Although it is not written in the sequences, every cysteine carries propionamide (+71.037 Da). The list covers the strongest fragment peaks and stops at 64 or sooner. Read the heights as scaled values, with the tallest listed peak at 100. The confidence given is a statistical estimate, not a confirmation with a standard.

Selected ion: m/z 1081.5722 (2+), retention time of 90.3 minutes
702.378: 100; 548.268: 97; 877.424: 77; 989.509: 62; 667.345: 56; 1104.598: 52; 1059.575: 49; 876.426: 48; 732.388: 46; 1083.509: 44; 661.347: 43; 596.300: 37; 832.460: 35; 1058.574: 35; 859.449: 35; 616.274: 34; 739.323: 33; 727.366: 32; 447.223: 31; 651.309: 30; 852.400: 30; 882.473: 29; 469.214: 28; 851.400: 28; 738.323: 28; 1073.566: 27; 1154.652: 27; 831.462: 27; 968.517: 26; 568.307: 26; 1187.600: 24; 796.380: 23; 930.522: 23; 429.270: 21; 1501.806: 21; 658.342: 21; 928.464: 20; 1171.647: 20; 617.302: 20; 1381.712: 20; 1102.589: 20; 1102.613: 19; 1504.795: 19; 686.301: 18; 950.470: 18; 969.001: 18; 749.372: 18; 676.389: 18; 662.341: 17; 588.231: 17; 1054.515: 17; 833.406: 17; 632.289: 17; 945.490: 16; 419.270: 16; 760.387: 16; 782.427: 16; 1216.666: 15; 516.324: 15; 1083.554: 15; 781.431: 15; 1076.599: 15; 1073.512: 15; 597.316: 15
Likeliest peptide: LITTNDCILSSVVALTN[Deamidated]GAGK
Confidence: moderate
Alternative assignments: -
Precursor neutral mass: 2161.130 Da
Peak identities:
429.270 b4
447.223 y5
548.268 y6
658.342 b6
661.347 y7
732.388 y8
831.462 y9
930.522 y10
945.490 b8
1058.574 b9
1104.598 y12
1501.806 b14
1504.795 y15

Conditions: This one is from Homo sapiens. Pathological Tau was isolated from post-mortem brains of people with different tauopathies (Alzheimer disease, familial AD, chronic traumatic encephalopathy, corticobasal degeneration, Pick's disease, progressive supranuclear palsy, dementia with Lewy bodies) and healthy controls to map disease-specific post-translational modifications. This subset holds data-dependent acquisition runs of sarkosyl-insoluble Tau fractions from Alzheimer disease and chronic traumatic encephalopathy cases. The sample: material: cerebral cortex; clinical group: chronic traumatic encephalopathy; extract: sarkosyl-insoluble fraction. Protein digestion was performed with trypsin. Instrument for these spectra: timsTOF Pro.